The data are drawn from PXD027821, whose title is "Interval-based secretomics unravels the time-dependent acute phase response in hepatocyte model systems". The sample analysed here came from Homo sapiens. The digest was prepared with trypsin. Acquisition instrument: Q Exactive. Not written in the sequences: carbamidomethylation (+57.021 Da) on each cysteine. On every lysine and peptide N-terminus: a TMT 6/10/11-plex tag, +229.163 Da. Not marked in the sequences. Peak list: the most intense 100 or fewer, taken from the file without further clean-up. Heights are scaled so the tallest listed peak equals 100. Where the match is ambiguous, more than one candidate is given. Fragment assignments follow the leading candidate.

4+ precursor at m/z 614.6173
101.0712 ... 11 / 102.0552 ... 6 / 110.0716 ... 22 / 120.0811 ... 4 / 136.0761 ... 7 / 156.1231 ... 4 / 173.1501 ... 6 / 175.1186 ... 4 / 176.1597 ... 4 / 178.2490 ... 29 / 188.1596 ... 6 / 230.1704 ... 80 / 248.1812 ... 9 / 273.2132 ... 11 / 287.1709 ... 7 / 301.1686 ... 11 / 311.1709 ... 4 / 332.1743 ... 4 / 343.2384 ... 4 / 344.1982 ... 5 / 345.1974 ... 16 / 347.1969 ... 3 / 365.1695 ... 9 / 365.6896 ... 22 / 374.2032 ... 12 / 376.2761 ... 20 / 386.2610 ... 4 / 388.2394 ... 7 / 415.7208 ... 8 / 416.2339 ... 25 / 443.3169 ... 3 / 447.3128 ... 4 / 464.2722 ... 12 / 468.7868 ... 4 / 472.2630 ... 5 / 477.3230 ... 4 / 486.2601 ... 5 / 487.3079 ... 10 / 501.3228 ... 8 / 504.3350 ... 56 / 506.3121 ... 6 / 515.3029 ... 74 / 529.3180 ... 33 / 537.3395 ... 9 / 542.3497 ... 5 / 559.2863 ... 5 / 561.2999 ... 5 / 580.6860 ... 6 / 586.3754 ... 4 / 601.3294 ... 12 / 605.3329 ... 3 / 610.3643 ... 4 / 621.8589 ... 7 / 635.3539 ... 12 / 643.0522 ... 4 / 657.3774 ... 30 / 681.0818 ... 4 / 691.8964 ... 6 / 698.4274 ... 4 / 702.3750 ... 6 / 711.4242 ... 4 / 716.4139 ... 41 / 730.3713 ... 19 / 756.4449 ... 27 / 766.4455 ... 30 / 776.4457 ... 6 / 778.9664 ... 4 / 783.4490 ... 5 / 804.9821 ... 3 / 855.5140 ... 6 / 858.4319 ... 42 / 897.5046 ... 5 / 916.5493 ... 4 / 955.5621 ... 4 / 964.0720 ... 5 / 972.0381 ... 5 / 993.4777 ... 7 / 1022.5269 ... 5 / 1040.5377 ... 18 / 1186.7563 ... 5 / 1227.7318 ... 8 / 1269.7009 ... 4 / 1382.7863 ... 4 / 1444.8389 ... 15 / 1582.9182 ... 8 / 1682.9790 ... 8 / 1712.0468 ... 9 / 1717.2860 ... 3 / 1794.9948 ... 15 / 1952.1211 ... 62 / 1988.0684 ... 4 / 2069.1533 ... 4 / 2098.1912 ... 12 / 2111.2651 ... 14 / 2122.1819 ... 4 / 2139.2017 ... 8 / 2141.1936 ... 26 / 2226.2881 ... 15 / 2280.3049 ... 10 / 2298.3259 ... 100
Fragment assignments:
y1+ +K 376.2761
y2+ +Q 504.3350
y4+ +PD 716.4139
y5++ +K 537.3395
y6+ +L 1186.7563
y8+ +EE 1444.8389
y12++ 964.0720
y12+++ 643.0522
y14+ +AI 2111.2651
b1+ +D 345.1974
b2+ +A 416.2339
b3+ +I 529.3180
b4+ +Q 657.3774
b5+ +V 756.4449
b6+ +V 855.5140
b7++ +R 506.3121
b9+ +EE 1269.7009
b9++ 635.3539
b10+ +L 1382.7863
b10++ 691.8964
b11+++ +K 580.6860
b13+ +PD 1952.1211
y2-NH3+ 487.3079
y10-NH3+ 1682.9790
y12-NH3++ 955.5621
a2+ 388.2394
a3+ 501.3228
parent-NH3++++ 610.3643
imm. Q 101.0712
imm. E 102.0552
cleaved tag 230.1704
Best match: DAIQVVREELKPDQK (99%)
Modifications: only the fixed ones | Formula: C100[13C]12H190N25[15N]3O32 | Error: -0.6 ppm | Share of listed intensity explained: 42% | Cleavages seen: 12 of 14 | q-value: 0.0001 | From protein: Signal recognition particle subunit SRP68 (SRP68, Q9UHB9) | Species: Homo sapiens | Neutral mass: 2454.440 Da